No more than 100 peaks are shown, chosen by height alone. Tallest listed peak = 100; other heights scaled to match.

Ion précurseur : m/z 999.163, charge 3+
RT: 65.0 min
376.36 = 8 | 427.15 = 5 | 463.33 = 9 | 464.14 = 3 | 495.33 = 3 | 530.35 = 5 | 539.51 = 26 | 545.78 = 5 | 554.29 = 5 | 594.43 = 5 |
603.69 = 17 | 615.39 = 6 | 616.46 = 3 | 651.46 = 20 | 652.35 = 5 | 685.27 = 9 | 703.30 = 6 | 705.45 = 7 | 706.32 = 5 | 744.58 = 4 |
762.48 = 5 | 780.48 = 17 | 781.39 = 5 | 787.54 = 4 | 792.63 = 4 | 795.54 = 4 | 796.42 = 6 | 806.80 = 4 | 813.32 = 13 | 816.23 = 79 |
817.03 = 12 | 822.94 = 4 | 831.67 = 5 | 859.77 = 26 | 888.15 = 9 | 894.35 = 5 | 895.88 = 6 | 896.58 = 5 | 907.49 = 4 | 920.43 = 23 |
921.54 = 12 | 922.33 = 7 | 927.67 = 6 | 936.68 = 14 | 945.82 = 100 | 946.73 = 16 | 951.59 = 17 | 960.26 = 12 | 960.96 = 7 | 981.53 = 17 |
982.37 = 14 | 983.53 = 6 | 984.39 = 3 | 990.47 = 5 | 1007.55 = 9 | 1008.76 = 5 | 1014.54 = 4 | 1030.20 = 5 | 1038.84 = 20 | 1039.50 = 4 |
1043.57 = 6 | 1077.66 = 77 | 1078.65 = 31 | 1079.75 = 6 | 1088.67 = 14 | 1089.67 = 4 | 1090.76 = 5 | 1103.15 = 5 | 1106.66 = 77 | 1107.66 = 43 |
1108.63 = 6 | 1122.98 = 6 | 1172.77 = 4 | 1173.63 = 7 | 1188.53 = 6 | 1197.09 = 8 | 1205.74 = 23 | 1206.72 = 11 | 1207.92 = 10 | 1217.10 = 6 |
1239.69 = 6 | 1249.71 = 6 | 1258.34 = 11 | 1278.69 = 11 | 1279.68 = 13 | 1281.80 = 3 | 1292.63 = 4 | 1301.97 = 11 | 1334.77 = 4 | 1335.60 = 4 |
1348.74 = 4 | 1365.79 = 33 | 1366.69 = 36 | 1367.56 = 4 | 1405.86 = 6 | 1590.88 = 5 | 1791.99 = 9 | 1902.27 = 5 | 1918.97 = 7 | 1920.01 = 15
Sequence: (+229.16)-DTSATSQSVN(+0.98)GSPQAEQPSLESTSK(+229.16)
How sure: 90%
PTMs: a TMT 6/10/11-plex tag on the N-terminus, deamidation on N10 and a TMT 6/10/11-plex tag on K25
Elemental formula: C117[13C]8H205N31[15N]2O51
Monoisotopic mass: 2994.4671 Da
Matched intensity: 64%
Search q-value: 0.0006
Protein match: Zinc finger C3HC-type protein 1 (ZC3HC1, Q86WB0)
Protein's organism: Homo sapiens
Residues the ladder does not order: D1-T5, S6-Q7, P13-Q14, P18-L20, S22-T23
What each peak is:
376.36 → y1+
463.33 → y2+
651.46 → y4+
780.48 → y5+
1077.66 → y8+
539.51 → y8++
1205.74 → y9+
603.69 → y9++
1334.77 → y10+
1405.86 → y11+
816.23 → y13++
859.77 → y14++
888.15 → y15++
945.82 → y16++
1038.84 → y18++
705.45 → b5+
920.43 → b7+
1007.55 → b8+
1106.66 → b9+
1278.69 → b11+
1365.79 → b12+
1590.88 → b14+
1918.97 → b17+
960.26 → b17++
762.48 → y5-H2O+
936.68 → y16-H2O++
1088.67 → b9-H2O+
1258.34 → b23-H2O++
464.14 → y2+ isotope
652.35 → y4+ isotope
781.39 → y5+ isotope
921.54 → b7+ isotope
1078.65 → y8+ isotope
1107.66 → b9+ isotope
1206.72 → y9+ isotope
1335.60 → y10+ isotope

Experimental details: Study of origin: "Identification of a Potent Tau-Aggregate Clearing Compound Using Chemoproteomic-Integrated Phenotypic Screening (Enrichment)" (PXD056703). Species: Homo sapiens. The sample: strain: SH-SY5Y; material: cell lysate; extract: streptavidin enrichment of probe-labelled proteins. The peptides result from digestion with trypsin. The spectra come from Orbitrap Fusion Lumos, and fragmentation was by CID. Fragment m/z values are accurate only to about 0.5.